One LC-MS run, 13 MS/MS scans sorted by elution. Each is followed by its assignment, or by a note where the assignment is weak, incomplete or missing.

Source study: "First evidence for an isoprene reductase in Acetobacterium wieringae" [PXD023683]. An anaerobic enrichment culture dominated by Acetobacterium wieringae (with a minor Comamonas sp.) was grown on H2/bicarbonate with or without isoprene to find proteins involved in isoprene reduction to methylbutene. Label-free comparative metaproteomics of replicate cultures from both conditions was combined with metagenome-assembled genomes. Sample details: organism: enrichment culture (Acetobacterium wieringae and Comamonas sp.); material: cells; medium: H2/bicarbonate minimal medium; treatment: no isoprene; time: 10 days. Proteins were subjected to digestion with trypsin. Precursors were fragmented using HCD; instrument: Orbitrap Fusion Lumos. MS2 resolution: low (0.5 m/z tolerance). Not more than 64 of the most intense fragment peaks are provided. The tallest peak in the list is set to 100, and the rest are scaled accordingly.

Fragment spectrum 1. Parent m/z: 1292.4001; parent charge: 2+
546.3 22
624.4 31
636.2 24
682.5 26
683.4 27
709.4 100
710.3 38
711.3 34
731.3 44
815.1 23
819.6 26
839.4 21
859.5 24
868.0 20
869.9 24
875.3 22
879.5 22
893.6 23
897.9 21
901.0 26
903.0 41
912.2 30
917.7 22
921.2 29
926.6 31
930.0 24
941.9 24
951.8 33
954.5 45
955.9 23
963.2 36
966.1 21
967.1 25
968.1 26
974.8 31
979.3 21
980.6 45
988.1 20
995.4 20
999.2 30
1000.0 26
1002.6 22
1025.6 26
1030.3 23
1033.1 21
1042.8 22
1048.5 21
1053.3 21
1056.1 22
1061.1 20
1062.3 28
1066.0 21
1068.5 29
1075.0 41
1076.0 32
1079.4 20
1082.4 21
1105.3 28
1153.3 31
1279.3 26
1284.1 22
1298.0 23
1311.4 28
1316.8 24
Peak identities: none
Likeliest peptide: unknown

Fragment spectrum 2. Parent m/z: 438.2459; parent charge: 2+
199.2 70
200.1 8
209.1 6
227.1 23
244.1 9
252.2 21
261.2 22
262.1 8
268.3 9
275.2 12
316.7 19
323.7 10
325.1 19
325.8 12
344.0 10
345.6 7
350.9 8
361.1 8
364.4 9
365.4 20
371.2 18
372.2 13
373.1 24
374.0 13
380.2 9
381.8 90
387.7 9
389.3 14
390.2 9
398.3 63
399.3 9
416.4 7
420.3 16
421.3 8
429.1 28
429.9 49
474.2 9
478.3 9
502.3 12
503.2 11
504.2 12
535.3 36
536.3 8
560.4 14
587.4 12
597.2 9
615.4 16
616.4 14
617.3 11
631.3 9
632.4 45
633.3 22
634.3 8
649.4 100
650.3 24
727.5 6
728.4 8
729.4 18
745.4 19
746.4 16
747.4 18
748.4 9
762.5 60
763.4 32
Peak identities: 261.2 y2 | 398.3 y3 | 535.3 y4 | 268.3 y4²⁺ | 649.4 y5 | 762.5 y6 | 381.8 y6²⁺ | 227.1 b2 | 478.3 b4 | 615.4 b5 | 729.4 b6 | 244.1 y2-NH3 | 632.4 y5-NH3 | 745.4 y6-NH3 | 209.1 b2-H2O | 199.2 a2 | 399.3 y3 13C | 536.3 y4 13C | 633.3 y5-NH3 13C | 650.3 y5 13C | 763.4 y6 13C
Likeliest peptide: ILNHHNK, high
Share of listed intensity explained: 55%

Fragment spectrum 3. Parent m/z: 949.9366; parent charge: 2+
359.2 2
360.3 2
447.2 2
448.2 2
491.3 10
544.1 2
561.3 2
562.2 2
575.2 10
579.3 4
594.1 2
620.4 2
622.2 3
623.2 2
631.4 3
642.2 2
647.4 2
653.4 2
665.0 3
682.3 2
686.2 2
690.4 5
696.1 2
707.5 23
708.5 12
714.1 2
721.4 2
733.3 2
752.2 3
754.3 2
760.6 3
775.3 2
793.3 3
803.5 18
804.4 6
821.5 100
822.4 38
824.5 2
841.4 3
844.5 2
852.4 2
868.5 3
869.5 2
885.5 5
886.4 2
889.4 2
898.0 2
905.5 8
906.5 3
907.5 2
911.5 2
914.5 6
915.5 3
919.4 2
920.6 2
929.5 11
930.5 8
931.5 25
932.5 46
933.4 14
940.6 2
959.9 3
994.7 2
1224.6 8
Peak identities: none
Likeliest peptide: none found

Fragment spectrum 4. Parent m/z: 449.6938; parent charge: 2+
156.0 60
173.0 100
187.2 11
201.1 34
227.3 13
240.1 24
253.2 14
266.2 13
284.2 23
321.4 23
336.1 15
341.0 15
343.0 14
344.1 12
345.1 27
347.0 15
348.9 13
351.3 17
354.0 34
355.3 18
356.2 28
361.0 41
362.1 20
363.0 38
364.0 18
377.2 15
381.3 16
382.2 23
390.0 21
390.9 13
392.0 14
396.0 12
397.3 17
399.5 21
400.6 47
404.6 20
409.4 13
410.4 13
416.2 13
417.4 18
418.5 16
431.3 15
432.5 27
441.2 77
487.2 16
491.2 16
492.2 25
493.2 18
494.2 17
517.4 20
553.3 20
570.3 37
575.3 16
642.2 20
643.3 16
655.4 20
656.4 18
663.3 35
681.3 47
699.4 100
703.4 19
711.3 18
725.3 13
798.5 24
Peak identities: none
Likeliest peptide: no peptide assigned

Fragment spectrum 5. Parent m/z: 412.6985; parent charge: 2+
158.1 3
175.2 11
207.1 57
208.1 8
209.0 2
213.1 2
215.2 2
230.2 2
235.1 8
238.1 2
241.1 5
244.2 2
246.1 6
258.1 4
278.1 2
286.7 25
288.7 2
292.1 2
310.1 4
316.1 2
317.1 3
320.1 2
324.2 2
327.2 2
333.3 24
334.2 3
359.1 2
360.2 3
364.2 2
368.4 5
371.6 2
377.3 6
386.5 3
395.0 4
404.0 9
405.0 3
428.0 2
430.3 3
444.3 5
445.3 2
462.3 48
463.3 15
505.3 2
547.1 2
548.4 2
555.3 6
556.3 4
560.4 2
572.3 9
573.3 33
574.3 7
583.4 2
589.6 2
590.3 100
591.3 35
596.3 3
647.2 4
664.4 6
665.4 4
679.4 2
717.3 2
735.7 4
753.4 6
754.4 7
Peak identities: 175.2 y1 | 246.1 y2 | 333.3 y3 | 462.3 y4 | 590.3 y5 | 753.4 y6 | 235.1 b2 | 158.1 y1-NH3 | 316.1 y3-NH3 | 444.3 y4-H2O | 572.3 y5-H2O | 573.3 y5-NH3 | 286.7 y5-H2O²⁺ | 207.1 a2 | 404.0 precursor-H2O²⁺ | 463.3 y4 13C | 574.3 y5-NH3 13C | 591.3 y5 13C
Likeliest peptide: AYQESAR, high
Share of listed intensity explained: 75%

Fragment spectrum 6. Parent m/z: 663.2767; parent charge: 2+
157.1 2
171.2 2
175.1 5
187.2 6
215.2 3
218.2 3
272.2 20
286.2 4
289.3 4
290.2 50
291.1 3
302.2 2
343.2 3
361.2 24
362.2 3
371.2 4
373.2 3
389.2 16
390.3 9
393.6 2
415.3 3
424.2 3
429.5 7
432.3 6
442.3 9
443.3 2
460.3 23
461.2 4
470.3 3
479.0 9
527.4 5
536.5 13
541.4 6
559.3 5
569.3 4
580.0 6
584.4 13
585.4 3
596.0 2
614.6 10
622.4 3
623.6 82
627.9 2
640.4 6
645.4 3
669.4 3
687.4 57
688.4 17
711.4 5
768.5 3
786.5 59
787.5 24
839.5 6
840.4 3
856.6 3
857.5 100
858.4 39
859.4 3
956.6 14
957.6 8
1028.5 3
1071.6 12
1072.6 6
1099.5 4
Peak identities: none
Likeliest peptide: no reliable match

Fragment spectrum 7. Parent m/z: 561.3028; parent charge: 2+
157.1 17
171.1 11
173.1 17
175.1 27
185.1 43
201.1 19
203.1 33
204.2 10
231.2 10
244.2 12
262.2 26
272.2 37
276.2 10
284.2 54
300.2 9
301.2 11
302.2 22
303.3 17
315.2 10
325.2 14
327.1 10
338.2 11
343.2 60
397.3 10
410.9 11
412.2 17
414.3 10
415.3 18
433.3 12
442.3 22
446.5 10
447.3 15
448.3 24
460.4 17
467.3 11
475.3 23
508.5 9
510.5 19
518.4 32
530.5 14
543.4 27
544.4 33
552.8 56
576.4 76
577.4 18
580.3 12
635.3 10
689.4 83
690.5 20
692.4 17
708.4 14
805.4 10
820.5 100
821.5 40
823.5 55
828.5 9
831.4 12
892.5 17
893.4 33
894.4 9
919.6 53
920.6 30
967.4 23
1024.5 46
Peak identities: 475.3 y4 | 576.4 y5 | 689.4 y6 | 820.5 y7 | 410.9 y7²⁺ | 919.6 y8 | 460.4 y8²⁺ | 203.1 b2 | 302.2 b3 | 433.3 b4 | 185.1 b2-H2O | 284.2 b3-H2O | 415.3 b4-H2O | 175.1 a2 | 577.4 y5 13C | 690.5 y6 13C | 821.5 y7 13C | 920.6 y8 13C
Likeliest peptide: TTVMLTGDRK, very high
Share of listed intensity explained: 43%

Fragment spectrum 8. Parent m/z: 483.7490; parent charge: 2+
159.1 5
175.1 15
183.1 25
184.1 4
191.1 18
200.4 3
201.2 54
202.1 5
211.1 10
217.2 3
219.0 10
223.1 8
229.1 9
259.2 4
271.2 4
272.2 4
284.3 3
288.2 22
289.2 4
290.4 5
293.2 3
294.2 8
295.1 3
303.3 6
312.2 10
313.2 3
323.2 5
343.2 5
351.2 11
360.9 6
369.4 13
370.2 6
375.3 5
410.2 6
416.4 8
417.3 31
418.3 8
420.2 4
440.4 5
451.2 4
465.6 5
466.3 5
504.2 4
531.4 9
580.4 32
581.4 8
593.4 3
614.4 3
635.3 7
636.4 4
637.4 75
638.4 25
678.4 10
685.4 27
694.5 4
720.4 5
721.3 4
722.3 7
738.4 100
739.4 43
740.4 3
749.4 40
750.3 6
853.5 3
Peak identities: 175.1 y1 | 288.2 y2 | 417.3 y3 | 580.4 y4 | 637.4 y5 | 738.4 y6 | 229.1 b2 | 271.2 y2-NH3 | 720.4 y6-H2O | 211.1 b2-H2O | 312.2 b3-H2O | 201.2 a2 | 418.3 y3 13C | 581.4 y4 13C | 638.4 y5 13C | 739.4 y6 13C
Likeliest peptide: EVTGYEIR, high
Share of listed intensity explained: 57%

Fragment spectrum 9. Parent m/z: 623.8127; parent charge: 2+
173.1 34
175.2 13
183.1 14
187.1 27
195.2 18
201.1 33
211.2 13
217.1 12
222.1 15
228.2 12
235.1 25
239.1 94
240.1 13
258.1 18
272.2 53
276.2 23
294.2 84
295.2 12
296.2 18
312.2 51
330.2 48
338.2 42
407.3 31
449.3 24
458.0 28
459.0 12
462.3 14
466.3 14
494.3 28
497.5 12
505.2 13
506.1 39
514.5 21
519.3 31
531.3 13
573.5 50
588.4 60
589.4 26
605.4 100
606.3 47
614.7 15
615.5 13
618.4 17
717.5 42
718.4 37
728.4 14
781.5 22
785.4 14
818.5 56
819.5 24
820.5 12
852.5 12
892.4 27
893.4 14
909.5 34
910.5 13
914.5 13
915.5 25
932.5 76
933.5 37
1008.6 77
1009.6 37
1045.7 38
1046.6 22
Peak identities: 276.2 y2 | 462.3 y3 | 519.3 y4 | 618.4 y5 | 781.5 y6 | 909.5 y7 | 1008.6 y8 | 573.5 y9²⁺ | 239.1 b2 | 338.2 b3 | 466.3 b4 | 728.4 b6 | 785.4 b7 | 258.1 y2-H2O | 892.4 y7-NH3 | 449.3 b4-NH3 | 211.2 a2 | 614.7 precursor-H2O²⁺ | 893.4 y7-NH3 13C | 910.5 y7 13C | 1009.6 y8 13C
Likeliest peptide: THVQYVGWEK, very high
Share of listed intensity explained: 31%

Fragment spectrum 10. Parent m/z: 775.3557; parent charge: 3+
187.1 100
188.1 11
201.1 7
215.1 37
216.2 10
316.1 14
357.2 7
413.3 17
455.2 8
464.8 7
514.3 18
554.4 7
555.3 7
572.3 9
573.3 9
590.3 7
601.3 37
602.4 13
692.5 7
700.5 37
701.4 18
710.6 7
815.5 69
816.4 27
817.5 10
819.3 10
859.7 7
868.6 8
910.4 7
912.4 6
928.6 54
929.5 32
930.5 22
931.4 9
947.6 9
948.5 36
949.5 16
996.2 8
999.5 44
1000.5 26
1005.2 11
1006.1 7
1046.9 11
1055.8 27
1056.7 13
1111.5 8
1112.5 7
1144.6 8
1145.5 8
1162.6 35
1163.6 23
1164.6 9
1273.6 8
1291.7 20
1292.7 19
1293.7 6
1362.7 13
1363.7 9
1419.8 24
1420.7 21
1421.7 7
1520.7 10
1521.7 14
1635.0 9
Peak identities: none
Likeliest peptide: unassigned

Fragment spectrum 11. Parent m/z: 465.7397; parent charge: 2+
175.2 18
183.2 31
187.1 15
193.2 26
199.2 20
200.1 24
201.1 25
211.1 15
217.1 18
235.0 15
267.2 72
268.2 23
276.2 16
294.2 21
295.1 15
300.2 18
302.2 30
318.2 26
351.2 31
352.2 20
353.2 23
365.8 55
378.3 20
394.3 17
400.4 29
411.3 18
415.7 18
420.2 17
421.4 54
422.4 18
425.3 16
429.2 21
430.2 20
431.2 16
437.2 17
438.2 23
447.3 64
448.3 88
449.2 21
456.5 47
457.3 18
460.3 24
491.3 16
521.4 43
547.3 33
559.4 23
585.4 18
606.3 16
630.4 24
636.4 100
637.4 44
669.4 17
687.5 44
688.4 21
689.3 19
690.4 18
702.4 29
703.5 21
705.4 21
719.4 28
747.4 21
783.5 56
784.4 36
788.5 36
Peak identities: 294.2 y2 | 351.2 y3 | 521.4 y5 | 636.4 y6 | 783.5 y7 | 295.1 b2 | 276.2 y2-H2O | 267.2 a2 | 456.5 precursor-H2O²⁺
Likeliest peptide: FFDGLGFK, high
Share of listed intensity explained: 22%

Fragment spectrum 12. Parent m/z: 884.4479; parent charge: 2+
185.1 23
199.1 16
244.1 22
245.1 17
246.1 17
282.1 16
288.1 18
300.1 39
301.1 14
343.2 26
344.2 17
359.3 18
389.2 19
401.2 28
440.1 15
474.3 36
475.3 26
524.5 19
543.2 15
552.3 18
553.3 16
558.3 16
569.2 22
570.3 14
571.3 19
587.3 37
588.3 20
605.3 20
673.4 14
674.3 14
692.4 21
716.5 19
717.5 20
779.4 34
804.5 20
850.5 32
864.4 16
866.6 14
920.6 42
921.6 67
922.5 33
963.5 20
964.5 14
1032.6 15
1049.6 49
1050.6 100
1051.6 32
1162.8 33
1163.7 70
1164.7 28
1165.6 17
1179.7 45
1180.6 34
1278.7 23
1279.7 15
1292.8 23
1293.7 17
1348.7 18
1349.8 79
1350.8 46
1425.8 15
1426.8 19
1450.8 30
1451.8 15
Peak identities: 779.4 y7 | 850.5 y8 | 963.5 y9 | 1179.7 y11 | 1278.7 y12 | 1425.8 y13 | 244.1 b2 | 343.2 b3 | 605.3 y5-H2O | 571.3 b5-H2O | 673.4 b6-NH3 | 964.5 y9 13C | 1180.6 y11 13C | 1279.7 y12 13C
Likeliest peptide: ENVFVTDLAGVVYEGR, moderate

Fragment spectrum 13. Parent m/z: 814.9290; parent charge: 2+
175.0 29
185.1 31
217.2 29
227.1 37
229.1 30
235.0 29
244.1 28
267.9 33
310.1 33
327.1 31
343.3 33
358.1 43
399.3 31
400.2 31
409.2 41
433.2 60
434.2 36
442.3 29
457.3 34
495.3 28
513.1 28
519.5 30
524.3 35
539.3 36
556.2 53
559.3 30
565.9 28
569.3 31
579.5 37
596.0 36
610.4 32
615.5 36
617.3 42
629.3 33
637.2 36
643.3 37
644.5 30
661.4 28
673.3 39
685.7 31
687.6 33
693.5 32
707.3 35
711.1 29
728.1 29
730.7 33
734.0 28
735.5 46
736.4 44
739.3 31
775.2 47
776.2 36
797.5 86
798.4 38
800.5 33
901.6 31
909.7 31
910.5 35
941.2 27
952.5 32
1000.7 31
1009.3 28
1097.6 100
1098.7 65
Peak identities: none
Likeliest peptide: unknown